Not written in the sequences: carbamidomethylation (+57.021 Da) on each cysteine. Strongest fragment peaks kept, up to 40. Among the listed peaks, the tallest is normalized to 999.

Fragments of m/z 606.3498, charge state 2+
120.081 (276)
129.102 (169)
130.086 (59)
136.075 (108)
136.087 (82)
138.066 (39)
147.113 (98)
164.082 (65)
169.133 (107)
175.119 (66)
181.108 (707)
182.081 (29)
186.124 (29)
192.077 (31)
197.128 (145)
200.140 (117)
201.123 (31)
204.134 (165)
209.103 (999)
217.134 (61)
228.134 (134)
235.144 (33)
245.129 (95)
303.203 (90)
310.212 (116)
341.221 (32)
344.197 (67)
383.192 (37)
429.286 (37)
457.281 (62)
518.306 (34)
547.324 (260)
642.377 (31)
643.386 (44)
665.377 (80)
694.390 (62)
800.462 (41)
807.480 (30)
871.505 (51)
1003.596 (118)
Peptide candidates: {"HAPVLFPFVGK": "99%"}
Mods: none
Elemental formula: C61H90N14O12
Calculated mass: 1210.6863 Da
Precursor mass error: -1.0 ppm
Matched intensity: 79%
Cleavages seen: 7 of 10
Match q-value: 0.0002
Order not shown by the fragments: H1-A2, P3-V4, P7-F8
Peaks accounted for:
120.081 (276) Imm-F
129.102 (169) y1-H2O
130.086 (59) y1-NH3
136.075 (108) ?
136.087 (82) ?
138.066 (39) ?
147.113 (98) y1
164.082 (65) ?
169.133 (107) internal PV-CO
175.119 (66) ?
181.108 (707) a2
182.081 (29) ?
186.124 (29) y2-H2O
192.077 (31) ?
197.128 (145) internal PV
200.140 (117) ?
201.123 (31) ?
204.134 (165) y2
209.103 (999) b2
217.134 (61) internal FP-CO
228.134 (134) ?
235.144 (33) ?
245.129 (95) internal FP
303.203 (90) y3
310.212 (116) internal PVL
341.221 (32) ?
344.197 (67) internal PFV
383.192 (37) ?
429.286 (37) ?
457.281 (62) internal PVLF
518.306 (34) b5
547.324 (260) y5
642.377 (31) ?
643.386 (44) ?
665.377 (80) b6
694.390 (62) y6
800.462 (41) ?
807.480 (30) y7
871.505 (51) ?
1003.596 (118) y9

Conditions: Enzyme: trypsin. Peptides were fragmented with HCD and the spectra were recorded on Q Exactive HF.